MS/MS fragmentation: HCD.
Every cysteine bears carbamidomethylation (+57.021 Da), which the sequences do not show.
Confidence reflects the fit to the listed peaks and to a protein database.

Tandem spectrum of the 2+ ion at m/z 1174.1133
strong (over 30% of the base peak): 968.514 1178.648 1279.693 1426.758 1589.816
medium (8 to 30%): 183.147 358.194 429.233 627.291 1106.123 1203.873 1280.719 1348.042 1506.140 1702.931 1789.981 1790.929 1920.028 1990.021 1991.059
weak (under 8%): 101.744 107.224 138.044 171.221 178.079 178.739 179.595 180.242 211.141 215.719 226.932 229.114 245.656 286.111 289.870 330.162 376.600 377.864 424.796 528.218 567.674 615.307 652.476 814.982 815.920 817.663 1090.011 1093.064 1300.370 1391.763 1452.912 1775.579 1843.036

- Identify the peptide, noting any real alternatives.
  VESLESLYFTPIPARSQAPLE - high

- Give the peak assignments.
  183.15 → int PI-CO
211.14 → int PI
229.11 → b2
330.16 → int ESL
358.19 → y3
429.23 → b4
627.29 → b6-H2O
968.51 → y9
1178.65 → y11
1279.69 → y12
1426.76 → y13
1589.82 → y14
1702.93 → y15
1790.93 → b16
1990.02 → b18